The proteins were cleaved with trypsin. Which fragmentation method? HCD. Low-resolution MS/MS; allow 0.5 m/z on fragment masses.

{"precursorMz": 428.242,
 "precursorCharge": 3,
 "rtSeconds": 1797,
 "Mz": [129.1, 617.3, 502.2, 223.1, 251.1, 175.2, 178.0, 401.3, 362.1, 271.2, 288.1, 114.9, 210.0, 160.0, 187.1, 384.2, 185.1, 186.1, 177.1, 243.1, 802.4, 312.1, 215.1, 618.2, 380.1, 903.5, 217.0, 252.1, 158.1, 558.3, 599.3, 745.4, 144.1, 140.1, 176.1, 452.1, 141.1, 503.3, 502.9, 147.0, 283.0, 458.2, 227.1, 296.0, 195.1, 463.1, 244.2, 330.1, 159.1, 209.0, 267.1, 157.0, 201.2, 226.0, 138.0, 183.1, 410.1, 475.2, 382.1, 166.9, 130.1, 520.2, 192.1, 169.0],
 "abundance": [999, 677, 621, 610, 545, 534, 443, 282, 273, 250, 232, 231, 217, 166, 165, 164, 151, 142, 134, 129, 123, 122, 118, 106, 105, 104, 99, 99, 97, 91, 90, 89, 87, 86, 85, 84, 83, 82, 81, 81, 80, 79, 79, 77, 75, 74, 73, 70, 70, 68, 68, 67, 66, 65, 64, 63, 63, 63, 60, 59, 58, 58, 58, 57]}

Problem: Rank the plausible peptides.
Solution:
1. HLETGKDTLLR - 99%

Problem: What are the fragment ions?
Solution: y1-H2O = 157.0, y1-NH3 = 158.1, y1 = 175.2, y3++ = 201.2, a2 = 223.1, b2 = 251.1, y2-NH3 = 271.2, y2 = 288.1, b3-H2O = 362.1, b3 = 380.1, b7-H2O++ = 382.1, y3 = 401.3, y8++ = 452.1, y4 = 502.2, b5-H2O = 520.2, y5-H2O = 599.3, y5 = 617.3, y5 iso1 = 618.2, y6 = 745.4, y7 = 802.4, y8 = 903.5

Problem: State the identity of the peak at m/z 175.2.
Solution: m/z 175.2 represents y1, namely the last residue (R), charge 1+.

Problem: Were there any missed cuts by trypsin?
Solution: Yes, 1; the enzyme did not cut after K6.

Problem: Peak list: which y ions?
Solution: y1, y2, y3, y4, y5, y6, y7 and y8.